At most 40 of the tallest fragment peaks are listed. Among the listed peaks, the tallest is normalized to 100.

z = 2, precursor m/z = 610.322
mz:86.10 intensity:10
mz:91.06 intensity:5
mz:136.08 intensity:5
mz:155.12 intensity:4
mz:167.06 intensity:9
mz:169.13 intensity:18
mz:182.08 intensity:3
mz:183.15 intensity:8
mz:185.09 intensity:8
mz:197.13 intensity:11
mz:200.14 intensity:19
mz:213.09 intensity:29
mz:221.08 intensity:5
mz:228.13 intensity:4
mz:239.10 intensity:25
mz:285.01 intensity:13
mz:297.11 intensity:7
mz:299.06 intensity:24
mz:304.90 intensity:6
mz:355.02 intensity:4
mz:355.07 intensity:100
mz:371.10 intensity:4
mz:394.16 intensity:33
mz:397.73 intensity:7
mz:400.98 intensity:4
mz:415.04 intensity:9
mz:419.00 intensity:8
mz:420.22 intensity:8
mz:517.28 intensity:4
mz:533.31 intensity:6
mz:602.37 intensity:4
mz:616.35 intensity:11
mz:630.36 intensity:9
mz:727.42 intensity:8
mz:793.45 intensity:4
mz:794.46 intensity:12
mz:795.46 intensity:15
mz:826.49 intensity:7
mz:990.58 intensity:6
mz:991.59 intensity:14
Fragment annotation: 394.16 y3, 169.13 a2, 616.35 b6, 197.13 b2, 86.10 imm. L/I, 630.36 int. PPPQPI, 420.22 int. PPPQ, 826.49 b8, 297.11 y2, 533.31 int. PPQPI, 136.08 imm. Y, 517.28 int. PPPPQ, 182.08 y1
Candidate sequences:
1) VPPPPQPIPDY (prob. 99%)
Mods: none | Chemical formula: C59H86N12O16 | Calculated monoisotopic mass: 1218.6285 Da | Cleavages seen: 5 of 10 | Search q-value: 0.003 | Measured neutral mass: 1218.629 Da | Residues whose order the peaks leave open: V1-P2, P3-Q6, P7-I8

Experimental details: Sampled organism(s): Hermetia illucens. The study looks for antimicrobial peptides that black soldier fly larvae make when challenged with the sulfate-reducing bacterium Desulfovibrio vulgaris. Fifth-instar larvae injected with D. vulgaris were compared with untreated control larvae by peptidomics, and upregulated peptides were screened as antimicrobial candidates. Sample details: material: whole larvae; time: fifth-instar larvae, 24 h after challenge; treatment: untreated control; extract: 8 M urea lysate, ultrafiltration filtrate (peptides). Protease digestion: not performed. For these measurements the instrument was Q Exactive HF-X and fragmentation was done by HCD.